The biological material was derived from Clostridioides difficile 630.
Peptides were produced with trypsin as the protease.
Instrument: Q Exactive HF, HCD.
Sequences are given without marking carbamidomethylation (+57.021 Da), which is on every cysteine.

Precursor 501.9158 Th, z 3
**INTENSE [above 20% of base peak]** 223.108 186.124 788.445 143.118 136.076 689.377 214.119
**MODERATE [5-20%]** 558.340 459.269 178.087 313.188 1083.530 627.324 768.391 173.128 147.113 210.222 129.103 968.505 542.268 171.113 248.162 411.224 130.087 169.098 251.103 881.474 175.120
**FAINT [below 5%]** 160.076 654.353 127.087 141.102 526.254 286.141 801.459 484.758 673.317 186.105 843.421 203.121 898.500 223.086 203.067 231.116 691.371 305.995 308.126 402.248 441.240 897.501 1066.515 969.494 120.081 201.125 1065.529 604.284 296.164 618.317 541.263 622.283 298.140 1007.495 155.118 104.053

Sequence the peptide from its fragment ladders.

The neutral mass is 1502.726 Da for the 3+ precursor at m/z 501.9158.

y ladder from the C-terminus, baseline water + proton = 19.018:
y1 147.113: +128.095 = K
y2 248.162: +101.049 = T
y3 411.224: +163.062 = Y
y4 526.254: +115.030 = D
y5 654.353: +128.099 = K
y6 768.391: +114.038 = N
y7 881.474: +113.083 = L/I
y8 968.505: +87.031 = S
y9 1083.530: +115.025 = D
Remaining mass between the last y ion and MH+: 420.20 = an open gap

b series from the N-terminal end, starting value H+ (1.007):
b2 251.103: +250.096 = tentatively S + Y, order unknown
b3 308.126: +57.023 = G

The complement of y 1083.530 lies 113.08 from b 308.126: L/I

Result: [250.096]GLDSLNKDYTK, incomplete where a mass is shown. Any L could be I.

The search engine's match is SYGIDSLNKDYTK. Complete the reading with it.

250.096 = SY (calculated 250.095)
Total: 1502.725 Da calculated, 1502.726 Da from the precursor.

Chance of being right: 0.99
Explained peaks: y1 147.113, y2 248.162, y3 411.224, y4 526.254, y5 654.353, y6 768.391, y7 881.474, y7++ 441.240, y8 968.505, y8++ 484.758, y9 1083.530, y9++ 542.268, y11++ 627.324, b2 251.103, b3 308.126, y1-H2O 129.103, y1-NH3 130.087, y9-H2O 1065.529, y9-NH3 1066.515, y11-H2O++ 618.317, a2 223.108, internal GID 286.141, immonium Y 136.076
Probably mixed in: NVVMVGGVAR [z=2] - y1 175.120, b2 214.119, b3 313.188, y4 402.248, y5 459.269, y6 558.340, y7 689.377, y8 788.445